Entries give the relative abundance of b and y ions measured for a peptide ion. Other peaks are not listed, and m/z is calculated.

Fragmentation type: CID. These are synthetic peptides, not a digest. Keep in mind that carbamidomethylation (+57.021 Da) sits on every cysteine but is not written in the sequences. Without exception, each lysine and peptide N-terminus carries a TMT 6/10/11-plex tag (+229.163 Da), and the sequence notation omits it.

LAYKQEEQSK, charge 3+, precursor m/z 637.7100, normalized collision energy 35
```text
(188.6415,50) "y1^2"
(232.1575,10) "y2^2"
(343.2543,340) "b1"
(360.7081,30) "y4^2"
(376.2757,430) "y1"
(414.2914,260) "b2"
(463.3078,490) "y2"
(467.8099,380) "b4^2"
(489.2587,10) "y6^2"
(531.8392,490) "b5^2"
(577.3547,170) "b3"
(591.3663,659) "y3"
(596.3605,989) "b6^2"
(660.8818,989) "b7^2"
(667.8876,260) "y7^2"
(720.4089,500) "y4"
(724.9111,490) "b8^2"
(749.4193,639) "y8^2"
(768.4271,270) "b9^2"
(784.9379,999) "y9^2"
(849.4515,250) "y5"
(934.6126,60) "b4"
(977.5101,100) "y6"
(1062.6711,20) "b5"
(1191.7137,30) "b6"
(1320.7563,20) "b7"
(1334.7679,20) "y7"
(1497.8313,10) "y8"
```

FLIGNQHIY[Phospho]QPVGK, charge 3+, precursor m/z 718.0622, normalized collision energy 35
```text
(315.2128,20) "y4^2"
(376.2757,220) "y1"
(377.2386,80) "b1"
(379.2421,10) "y5^2"
(433.2972,300) "y2"
(490.3227,100) "b2"
(520.2980,669) "b7^2"
(532.3656,80) "y3"
(557.2990,30) "y7^2"
(576.8400,400) "b8^2"
(603.4067,140) "b3"
(625.8284,170) "y8^2"
(629.4184,999) "y4"
(660.4282,60) "b4"
(689.8577,320) "y9^2"
(698.3548,739) "b9^2"
(746.8792,20) "y10^2"
(757.4769,100) "y5"
(762.3841,929) "b10^2"
(774.4711,80) "b5"
(775.3899,140) "y11^2"
(810.9105,30) "b11^2"
(831.9319,40) "y12^2"
(860.4447,140) "b12^2"
(888.9554,80) "b13^2"
(902.5297,330) "b6"
(1000.5066,390) "y6"
(1039.5886,140) "b7"
(1113.5907,100) "y7"
(1152.6727,20) "b8"
(1395.7024,10) "b9"
```

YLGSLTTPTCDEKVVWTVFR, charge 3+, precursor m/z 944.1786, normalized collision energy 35
```text
(322.1874,20) "y2"
(393.2336,150) "b1"
(404.2292,20) "y6^2"
(421.2558,20) "y3"
(506.3176,150) "b2"
(522.3035,70) "y4"
(563.3391,110) "b3"
(632.3924,260) "y8^2"
(650.3711,200) "b4"
(696.9137,999) "y9^2"
(708.3828,200) "y5"
(754.4271,90) "y10^2"
(763.4551,180) "b5"
(807.4512,170) "y6"
(834.4425,150) "y11^2"
(864.5028,340) "b6"
(884.9663,110) "y12^2"
(906.5196,250) "y7"
(933.4927,220) "y13^2"
(963.0082,190) "b13^2"
(965.5505,190) "b7"
(984.0165,200) "y14^2"
(1012.5424,300) "b14^2"
(1034.5404,280) "y15^2"
(1062.6033,390) "b8"
(1091.0824,100) "y16^2"
(1134.5984,140) "y17^2"
(1155.1162,120) "b16^2"
(1163.6510,519) "b9"
(1205.6400,40) "b17^2"
(1219.6512,430) "y19^2"
(1255.1743,80) "b18^2"
(1263.7775,60) "y8"
(1323.6816,30) "b10"
(1328.7085,250) "b19^2"
(1392.8201,70) "y9"
(1438.7085,200) "b11"
(1507.8470,20) "y10"
(1567.7511,40) "b12"
(1667.8777,20) "y11"
(1768.9254,10) "y12"
(1865.9781,90) "y13"
(1967.0258,20) "y14"
```

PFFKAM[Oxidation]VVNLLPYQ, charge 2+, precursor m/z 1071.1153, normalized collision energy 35
```text
(407.1925,60) "y3"
(474.2914,10) "b2"
(520.2766,20) "y4"
(648.3829,30) "b7^2"
(697.9172,80) "b8^2"
(747.4036,20) "y6"
(754.9386,150) "b9^2"
(811.4807,549) "b10^2"
(846.4720,10) "y7"
(868.0227,999) "b11^2"
(916.5491,30) "b12^2"
(978.6177,20) "b4"
(998.0807,140) "b13^2"
(1049.6548,20) "b5"
(1295.7587,20) "b7"
(1394.8270,50) "b8"
(1621.9540,30) "b10"
(1735.0381,160) "b11"
```

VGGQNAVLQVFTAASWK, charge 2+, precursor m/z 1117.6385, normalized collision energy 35
```text
(329.2386,60) "b1"
(376.2757,340) "y1"
(386.2601,60) "b2"
(443.2816,30) "b3"
(562.3550,340) "y2"
(571.3401,180) "b4"
(649.3871,440) "y3"
(685.3831,470) "b5"
(690.3979,20) "y10^2"
(720.4242,430) "y4"
(756.4202,759) "b6"
(775.4506,50) "y12^2"
(791.4613,340) "y5"
(832.4721,40) "y13^2"
(855.4886,999) "b7"
(892.5090,420) "y6"
(896.5014,30) "y14^2"
(925.0121,30) "y15^2"
(953.5228,20) "y16^2"
(968.5726,679) "b8"
(1039.5774,999) "y7"
(1096.6312,669) "b9"
(1138.6458,390) "y8"
(1195.6996,589) "b10"
(1266.7043,509) "y9"
(1342.7681,300) "b11"
(1379.7885,759) "y10"
(1443.8157,210) "b12"
(1478.8568,290) "y11"
(1514.8528,160) "b13"
(1549.8939,180) "y12"
(1585.8900,270) "b14"
(1663.9369,120) "y13"
(1672.9220,110) "b15"
(1791.9955,30) "y14"
(1849.0170,40) "y15"
(1859.0013,80) "b16"
(1906.0385,130) "y16"
```

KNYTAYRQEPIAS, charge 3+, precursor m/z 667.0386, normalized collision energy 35
```text
(294.2177,32) "b1^2"
(351.2392,64) "b2^2"
(387.2238,64) "y4"
(432.7708,193) "b3^2"
(483.2946,226) "b4^2"
(518.8132,161) "b5^2"
(587.4281,32) "b1"
(600.3448,193) "b6^2"
(678.3954,129) "b7^2"
(742.4247,97) "b8^2"
(806.9460,773) "b9^2"
(855.4724,226) "b10^2"
(912.0144,999) "b11^2"
(947.5330,226) "b12^2"
(963.4894,64) "y8"
(1034.5265,97) "y9"
(1135.5742,97) "y10"
```